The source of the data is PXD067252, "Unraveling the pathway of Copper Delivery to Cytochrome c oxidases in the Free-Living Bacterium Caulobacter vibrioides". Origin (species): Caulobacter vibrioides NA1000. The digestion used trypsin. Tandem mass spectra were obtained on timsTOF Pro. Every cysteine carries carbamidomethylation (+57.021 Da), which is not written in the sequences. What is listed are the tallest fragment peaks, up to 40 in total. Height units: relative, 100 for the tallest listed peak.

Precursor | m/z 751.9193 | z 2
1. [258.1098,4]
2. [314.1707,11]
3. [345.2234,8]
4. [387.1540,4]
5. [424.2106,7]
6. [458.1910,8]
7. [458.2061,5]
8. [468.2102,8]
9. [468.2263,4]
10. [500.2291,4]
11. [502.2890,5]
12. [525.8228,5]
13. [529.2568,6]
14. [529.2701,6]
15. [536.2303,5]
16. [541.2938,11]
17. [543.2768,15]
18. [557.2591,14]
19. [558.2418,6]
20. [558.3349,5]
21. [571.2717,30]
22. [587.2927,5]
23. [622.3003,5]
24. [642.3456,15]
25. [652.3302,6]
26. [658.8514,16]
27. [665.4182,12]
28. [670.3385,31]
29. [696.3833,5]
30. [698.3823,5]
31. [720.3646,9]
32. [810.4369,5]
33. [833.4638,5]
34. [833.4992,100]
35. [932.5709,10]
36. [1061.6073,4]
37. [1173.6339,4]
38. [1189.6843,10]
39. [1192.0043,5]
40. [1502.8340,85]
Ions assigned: y6 = 665.4182 | y8 +PA = 833.4992 | y9 +V = 932.5709 | y10 +E = 1061.6073 | y12 +GA = 1189.6843 | b3 +LAE = 314.1707 | b6 +GAE = 571.2717 | b7 +V = 670.3385 | b7-H2O = 652.3302 | a6 = 543.2768 | a7 = 642.3456 | p = 1502.8340 | internal AEG = 258.1098 | internal EGAE = 387.1540
Call: LAEGAEVPAPPRPAK - 90%
Elemental formula: C67H111N19O20 | Calculated mass: 1501.8253 Da | Error: -0.8 ppm | From protein: Beta-lactamase family protein (CCNA_03603, A0A0H3CDJ1) | Protein's organism: Caulobacter vibrioides | Neutral mass: 1501.824 Da